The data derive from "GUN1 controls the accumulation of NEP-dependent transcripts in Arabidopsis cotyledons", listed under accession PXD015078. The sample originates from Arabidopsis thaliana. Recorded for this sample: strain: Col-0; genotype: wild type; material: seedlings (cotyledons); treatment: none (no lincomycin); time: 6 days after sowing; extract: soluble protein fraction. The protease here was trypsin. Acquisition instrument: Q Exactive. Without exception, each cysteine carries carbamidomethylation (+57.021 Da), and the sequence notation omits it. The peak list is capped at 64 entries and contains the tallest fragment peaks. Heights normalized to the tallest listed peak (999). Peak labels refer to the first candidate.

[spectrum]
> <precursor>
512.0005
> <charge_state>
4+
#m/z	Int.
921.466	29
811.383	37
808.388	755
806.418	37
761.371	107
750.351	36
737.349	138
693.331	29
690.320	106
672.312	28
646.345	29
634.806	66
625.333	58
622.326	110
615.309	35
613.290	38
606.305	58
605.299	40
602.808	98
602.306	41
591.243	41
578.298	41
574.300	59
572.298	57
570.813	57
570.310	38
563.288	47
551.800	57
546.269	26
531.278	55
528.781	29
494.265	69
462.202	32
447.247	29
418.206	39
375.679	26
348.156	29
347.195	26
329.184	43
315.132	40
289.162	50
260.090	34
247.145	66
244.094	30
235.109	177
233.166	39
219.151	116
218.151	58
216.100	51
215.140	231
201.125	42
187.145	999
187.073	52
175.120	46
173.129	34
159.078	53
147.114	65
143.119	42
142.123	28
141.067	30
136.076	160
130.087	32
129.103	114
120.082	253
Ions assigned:
| m/z | ion |
|---|---|
| 175.120 | y1 |
| 634.806 | y11++ |
| 247.145 | b2 |
| 613.290 | y5-CH4SO |
| 750.351 | y6-CH4SO |
| 602.808 | y11-CH4SO++ |
| 219.151 | a2 |
| 120.082 | imm(F) |
Ranking:
  VFLSGDSAGANIVHHM[Oxidation]AM[Oxidation]R (60%)
Observed mass: 2043.973 Da